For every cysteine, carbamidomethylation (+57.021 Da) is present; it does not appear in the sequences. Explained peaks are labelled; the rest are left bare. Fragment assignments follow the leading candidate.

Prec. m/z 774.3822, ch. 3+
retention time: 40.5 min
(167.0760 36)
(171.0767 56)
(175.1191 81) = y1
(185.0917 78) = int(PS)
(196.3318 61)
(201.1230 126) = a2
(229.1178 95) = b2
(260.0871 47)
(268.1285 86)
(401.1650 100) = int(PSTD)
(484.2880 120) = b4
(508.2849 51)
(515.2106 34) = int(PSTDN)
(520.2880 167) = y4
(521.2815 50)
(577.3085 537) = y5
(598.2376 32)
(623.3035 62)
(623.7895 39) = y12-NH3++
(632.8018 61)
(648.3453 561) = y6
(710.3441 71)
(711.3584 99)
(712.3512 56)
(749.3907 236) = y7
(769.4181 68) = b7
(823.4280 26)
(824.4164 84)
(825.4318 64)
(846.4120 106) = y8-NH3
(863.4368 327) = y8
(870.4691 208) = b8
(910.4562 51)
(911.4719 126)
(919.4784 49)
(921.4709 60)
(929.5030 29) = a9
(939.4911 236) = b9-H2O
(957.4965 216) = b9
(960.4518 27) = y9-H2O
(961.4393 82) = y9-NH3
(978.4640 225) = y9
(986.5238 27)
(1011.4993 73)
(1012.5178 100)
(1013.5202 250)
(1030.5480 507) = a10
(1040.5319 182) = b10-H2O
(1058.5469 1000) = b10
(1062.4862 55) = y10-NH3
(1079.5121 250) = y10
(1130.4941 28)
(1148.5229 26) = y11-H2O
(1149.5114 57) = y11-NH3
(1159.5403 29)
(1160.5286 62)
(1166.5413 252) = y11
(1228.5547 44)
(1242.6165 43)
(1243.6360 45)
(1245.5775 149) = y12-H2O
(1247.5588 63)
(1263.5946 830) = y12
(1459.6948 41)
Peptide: DLVRPSTTSTPSTDNTAGPTFR
ID confidence: high
Mods: none; Calculated monoisotopic mass: 2320.1295 Da; Intensity explained: 77%; Cleavages seen: 15 of 21; Source protein: Uncharacterized protein (SMACR_00206, A0A8S9A4A3); Species: Sordaria macrospora; Residues whose order the peaks leave open: D1-L2, V3-R4, P5-T7, P19-F21
Probable second peptide in the scan: SGDEM(ox)TSLSDYVAR/2 at m/z 773.84, with b3 260.0871, y4 508.2849, y6 710.3441, y7 823.4280, y8 910.4562

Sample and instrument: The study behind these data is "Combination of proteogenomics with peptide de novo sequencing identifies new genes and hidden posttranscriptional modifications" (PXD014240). Organism(s): Sordaria macrospora. The sample: strain: R19027 (wild type); genotype: wild type; genome: PRJNA391581; material: mycelium; time: 7 days; medium: BMM liquid medium; method: trypsin digestion, pH 8. Enzyme used for proteolysis: trypsin.